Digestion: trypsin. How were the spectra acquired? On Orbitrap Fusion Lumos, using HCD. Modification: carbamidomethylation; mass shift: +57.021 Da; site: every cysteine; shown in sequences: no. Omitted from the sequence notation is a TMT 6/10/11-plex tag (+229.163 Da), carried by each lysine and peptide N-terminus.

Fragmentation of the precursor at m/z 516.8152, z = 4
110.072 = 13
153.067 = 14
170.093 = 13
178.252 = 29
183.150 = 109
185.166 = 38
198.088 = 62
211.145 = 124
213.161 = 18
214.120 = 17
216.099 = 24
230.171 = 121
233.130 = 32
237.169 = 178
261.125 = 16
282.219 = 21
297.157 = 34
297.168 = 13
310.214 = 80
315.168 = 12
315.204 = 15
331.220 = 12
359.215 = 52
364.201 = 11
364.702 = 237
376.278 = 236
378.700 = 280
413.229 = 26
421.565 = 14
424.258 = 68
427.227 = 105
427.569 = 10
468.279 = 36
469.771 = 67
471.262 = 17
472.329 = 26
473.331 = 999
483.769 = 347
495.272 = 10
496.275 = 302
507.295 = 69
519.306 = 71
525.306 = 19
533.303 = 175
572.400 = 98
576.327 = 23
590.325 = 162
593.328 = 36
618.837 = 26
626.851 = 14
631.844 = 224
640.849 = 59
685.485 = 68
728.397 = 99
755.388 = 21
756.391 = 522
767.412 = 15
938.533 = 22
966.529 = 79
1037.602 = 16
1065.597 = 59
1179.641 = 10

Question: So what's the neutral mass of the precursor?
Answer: Neutral mass: 2063.232 Da; formula: (m/z − 1.00728) × 4.

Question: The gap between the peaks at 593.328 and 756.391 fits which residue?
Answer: The gap comes to 163.063. The residue that fits is tyrosine (Y), residue mass 163.063.

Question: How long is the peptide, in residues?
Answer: Residue count: 14.

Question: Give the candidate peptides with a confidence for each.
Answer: EHPYPLVNTVIVPK
How sure: near certain, 99%

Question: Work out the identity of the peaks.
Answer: 376.278 y1, 473.331 y2, 237.169 y2++, 572.400 y3, 685.485 y4, 359.215 b1, 496.275 b2, 593.328 b3, 297.168 b3++, 756.391 b4, 378.700 b4++, 427.227 b5++, 966.529 b6, 483.769 b6++, 1065.597 b7, 533.303 b7++, 1179.641 b8, 590.325 b8++, 640.849 b9++, 631.844 b9-H2O++, 331.220 a1, 468.279 a2, 728.397 a4, 938.533 a6, 1037.602 a7, 183.150 int(PL-CO), 185.166 int(LV-CO), 198.088 int(NT-H2O), 211.145 int(PL), 213.161 int(LV), 214.120 int(VN), 216.099 int(NT), 233.130 int(PY-CO), 261.125 int(PY), 297.157 int(VNT-H2O), 310.214 int(PLV), 315.168 int(VNT), 424.258 int(PLVN), 471.262 int(PYPL), 525.306 int(PLVNT), 110.072 imm(H), 230.171 tag ion

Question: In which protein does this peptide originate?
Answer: DEAD/DEAH box helicase domain protein (Dhaf_1595, B8FPB9), residues 376 to 389.